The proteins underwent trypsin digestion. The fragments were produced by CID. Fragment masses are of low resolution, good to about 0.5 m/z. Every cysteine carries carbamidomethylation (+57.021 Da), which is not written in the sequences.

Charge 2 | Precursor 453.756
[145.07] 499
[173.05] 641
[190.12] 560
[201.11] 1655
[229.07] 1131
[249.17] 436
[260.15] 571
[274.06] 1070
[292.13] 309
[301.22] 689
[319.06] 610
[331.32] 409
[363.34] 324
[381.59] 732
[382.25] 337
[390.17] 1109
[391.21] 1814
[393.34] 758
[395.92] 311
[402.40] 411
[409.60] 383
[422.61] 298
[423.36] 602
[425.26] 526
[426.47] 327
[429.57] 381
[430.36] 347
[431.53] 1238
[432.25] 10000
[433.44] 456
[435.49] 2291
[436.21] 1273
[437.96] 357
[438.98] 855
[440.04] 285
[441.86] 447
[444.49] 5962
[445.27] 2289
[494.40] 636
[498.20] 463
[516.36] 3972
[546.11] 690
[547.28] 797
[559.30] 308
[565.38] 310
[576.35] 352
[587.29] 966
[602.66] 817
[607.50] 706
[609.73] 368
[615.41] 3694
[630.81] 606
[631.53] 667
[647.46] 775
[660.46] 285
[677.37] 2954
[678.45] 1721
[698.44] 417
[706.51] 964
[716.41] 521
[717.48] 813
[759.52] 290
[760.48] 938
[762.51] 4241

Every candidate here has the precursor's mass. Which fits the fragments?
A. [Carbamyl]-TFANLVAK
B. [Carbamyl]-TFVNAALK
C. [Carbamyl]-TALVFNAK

B

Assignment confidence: fairly confident
Interpreted peaks: 444.49 = prec-H2O 2+ | 762.51 = y_7 | 516.36 = y_5 | 615.41 = y_6 | 391.21 = b_3 | 274.06 = b_2-H2O | 760.48 = b_7 | 647.46 = b_6 | 260.15 = y_2 | 145.07 = b_1 | 402.40 = y_4 | 331.32 = y_3 | 576.35 = b_5 | 363.34 = a_3 | 292.13 = b_2 | 559.30 = b_5-NH3